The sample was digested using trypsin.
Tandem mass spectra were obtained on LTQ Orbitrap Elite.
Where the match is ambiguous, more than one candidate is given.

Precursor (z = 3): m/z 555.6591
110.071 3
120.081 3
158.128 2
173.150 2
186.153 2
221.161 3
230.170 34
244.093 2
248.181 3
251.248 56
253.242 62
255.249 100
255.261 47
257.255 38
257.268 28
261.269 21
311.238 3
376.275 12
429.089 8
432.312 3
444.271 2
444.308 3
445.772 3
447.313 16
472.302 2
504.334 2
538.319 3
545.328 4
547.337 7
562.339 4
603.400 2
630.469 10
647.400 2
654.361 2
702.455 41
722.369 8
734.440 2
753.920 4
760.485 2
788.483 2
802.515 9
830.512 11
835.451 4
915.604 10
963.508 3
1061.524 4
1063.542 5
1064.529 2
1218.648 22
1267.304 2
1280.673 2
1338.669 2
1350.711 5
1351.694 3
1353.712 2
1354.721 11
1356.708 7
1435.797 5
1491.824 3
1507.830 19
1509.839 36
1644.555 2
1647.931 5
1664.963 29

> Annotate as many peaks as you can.
230.170 intact tag, 376.275 y1, 447.313 y2, 472.302 b4^2+, 562.339 y3, 702.455 b2, 722.369 y4, 802.515 a3, 830.512 b3, 835.451 y5, 963.508 y6, 1218.648 b6, 1664.963 precursor

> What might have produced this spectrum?
(tmt)-K(tmt)DQLC(cam)DAK(tmt)
Confidence in the match: near certain

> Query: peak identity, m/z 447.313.
Ion y2 is the peak at m/z 447.313: the last 2 residues (AK), charge 1+.

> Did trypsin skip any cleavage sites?
1, located after K1.